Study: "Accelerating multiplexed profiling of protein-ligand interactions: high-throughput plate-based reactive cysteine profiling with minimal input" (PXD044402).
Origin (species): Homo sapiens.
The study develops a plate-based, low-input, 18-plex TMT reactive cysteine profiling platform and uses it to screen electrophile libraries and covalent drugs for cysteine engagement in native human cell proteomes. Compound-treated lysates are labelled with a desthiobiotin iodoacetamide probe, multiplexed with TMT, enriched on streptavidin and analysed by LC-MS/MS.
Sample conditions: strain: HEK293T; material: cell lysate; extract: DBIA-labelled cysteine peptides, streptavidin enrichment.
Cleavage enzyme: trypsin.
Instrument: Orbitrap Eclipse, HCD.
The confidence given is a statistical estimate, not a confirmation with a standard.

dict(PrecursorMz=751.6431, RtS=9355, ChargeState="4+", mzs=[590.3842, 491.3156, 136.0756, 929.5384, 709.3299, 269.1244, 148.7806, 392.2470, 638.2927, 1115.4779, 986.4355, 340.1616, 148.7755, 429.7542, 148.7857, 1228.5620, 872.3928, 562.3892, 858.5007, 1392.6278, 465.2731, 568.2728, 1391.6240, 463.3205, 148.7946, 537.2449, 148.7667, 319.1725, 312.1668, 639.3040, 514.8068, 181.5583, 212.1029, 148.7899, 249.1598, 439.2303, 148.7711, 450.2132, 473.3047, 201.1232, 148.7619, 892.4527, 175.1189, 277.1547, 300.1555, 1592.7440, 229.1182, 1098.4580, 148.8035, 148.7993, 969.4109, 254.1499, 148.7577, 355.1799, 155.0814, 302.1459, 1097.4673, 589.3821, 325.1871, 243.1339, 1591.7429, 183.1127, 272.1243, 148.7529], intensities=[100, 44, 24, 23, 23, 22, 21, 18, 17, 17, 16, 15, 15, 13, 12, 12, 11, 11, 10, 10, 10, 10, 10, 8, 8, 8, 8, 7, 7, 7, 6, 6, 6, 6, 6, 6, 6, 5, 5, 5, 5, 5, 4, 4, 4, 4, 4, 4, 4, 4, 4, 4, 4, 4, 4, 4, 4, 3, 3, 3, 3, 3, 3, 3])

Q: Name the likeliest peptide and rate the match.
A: [+304.2071]-SVVPGGGAVEAALSIYLENYATSMGSR
Assignment confidence: confident, 99%
Alternative assignments: none found

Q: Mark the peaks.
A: 590.3842 b3+; 491.3156 b2+; 136.0756 imm Y; 929.5384 b8+; 709.3299 y7+; 269.1244 y5++; 392.2470 b1+; 638.2927 y6+; 1115.4779 y10+; 986.4355 y9+; 340.1616 internal-PGGGA; 1228.5620 y11+; 872.3928 y8+; 562.3892 a3+; 858.5007 b7+; 1392.6278 y12+ M+1; 1391.6240 y12+; 463.3205 a2+; 537.2449 y5+; 319.1725 y3+; 639.3040 y6+ M+1; 212.1029 internal-PGG; 249.1598 internal-IY-CO; 439.2303 internal-PGGGAV; 450.2132 y4+; 473.3047 b2-H2O+; 201.1232 internal-LS; 175.1189 y1+; 277.1547 internal-IY; 300.1555 internal-AVE; 1592.7440 y14+ M+1; 229.1182 internal-VE; 1098.4580 y10-NH3+; 969.4109 y9-NH3+; 254.1499 internal-VPG; 155.0814 internal-PG; 302.1459 y3-NH3+; 1097.4673 y10-H2O+; 243.1339 internal-LE; 1591.7429 y14+; 183.1127 internal-LS-H2O; 272.1243 internal-EAA

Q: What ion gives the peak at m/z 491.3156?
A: m/z 491.3156 is due to b2+, that is, the first 2 residues (SV), charge 1+.